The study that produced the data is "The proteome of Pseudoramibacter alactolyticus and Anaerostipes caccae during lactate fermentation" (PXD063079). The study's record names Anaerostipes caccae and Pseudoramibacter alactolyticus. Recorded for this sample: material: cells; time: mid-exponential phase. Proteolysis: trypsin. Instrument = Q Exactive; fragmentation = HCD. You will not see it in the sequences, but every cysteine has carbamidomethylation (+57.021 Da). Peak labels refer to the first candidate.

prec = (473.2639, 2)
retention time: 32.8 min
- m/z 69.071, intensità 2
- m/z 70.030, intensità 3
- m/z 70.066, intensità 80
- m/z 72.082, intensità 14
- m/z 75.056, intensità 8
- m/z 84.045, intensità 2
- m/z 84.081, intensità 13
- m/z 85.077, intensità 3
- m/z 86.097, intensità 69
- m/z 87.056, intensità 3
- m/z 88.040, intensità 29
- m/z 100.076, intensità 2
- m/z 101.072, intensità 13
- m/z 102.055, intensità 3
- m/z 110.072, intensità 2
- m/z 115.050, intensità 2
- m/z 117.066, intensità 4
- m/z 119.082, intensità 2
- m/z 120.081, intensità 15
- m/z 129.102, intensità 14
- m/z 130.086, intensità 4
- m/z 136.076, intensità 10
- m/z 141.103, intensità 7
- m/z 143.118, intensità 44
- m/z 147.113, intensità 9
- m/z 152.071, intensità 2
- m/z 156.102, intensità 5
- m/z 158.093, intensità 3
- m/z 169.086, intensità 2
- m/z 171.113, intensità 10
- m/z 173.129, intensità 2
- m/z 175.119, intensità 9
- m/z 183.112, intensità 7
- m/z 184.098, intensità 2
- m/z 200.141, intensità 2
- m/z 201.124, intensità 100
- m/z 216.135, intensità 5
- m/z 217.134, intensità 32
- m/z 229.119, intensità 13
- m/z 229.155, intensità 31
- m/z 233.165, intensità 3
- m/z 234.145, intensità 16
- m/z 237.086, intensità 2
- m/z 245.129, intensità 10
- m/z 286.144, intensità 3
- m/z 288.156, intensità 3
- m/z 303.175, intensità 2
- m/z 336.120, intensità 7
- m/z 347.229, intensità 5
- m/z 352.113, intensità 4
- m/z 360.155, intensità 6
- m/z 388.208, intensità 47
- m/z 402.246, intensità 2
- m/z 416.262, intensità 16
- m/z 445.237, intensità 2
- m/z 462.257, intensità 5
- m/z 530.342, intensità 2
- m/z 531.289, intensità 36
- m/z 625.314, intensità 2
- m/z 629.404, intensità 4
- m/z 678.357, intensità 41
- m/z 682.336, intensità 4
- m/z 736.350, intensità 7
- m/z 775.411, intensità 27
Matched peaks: 175.119 y1; 303.175 y2; 416.262 y3; 531.289 y4; 678.357 y5; 775.411 y6; 388.208 y6^2+; 171.113 b2; 158.093 y1-NH3; 143.118 a2; 201.124 internal-DI-CO; 217.134 internal-PF-CO; 229.119 internal-DI; 245.129 internal-PF; 360.155 internal-PFD; 70.066 immonium P; 84.045 immonium Q-NH3; 86.097 immonium L/I; 88.040 immonium D; 101.072 immonium Q; 120.081 immonium F
Plausible peptides:
- GIPFDIQR (very high, 99%)
Formula: C43H68N12O12
Precursor mass error: +5.6 ppm
Protein match: WxcM-like protein (ANACAC_00203, B0M9A1)
Location: 30-37
Taxon: Anaerostipes caccae